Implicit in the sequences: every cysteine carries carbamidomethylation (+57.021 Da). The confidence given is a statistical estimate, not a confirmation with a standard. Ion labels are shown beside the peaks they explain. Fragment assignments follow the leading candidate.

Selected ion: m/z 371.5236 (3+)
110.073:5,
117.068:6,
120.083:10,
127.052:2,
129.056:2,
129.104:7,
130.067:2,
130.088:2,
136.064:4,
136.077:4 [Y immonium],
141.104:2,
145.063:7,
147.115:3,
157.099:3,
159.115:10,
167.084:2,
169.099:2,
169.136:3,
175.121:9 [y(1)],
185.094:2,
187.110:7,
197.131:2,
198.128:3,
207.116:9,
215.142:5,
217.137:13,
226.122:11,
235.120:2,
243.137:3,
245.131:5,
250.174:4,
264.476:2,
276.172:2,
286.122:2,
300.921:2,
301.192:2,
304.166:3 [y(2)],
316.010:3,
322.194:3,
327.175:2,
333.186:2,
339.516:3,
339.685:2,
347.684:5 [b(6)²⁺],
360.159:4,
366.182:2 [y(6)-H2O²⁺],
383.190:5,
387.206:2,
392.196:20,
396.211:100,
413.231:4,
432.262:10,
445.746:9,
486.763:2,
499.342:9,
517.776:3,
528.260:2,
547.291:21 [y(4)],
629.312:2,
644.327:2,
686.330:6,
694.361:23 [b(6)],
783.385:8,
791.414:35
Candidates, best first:
1. YISAMKDER (confidence 0.80)
Observed mass: 1111.549 Da

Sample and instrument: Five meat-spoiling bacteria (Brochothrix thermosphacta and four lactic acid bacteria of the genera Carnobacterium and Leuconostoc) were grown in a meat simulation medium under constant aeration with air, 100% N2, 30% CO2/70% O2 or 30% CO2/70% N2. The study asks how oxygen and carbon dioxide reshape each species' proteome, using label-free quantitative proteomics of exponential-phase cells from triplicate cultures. Recorded for this sample: material: bacterial cells; medium: meat simulation medium; time: exponential growth phase. Protein cleavage by trypsin. The instrument was Q Exactive HF-X, and the fragmentation method was HCD.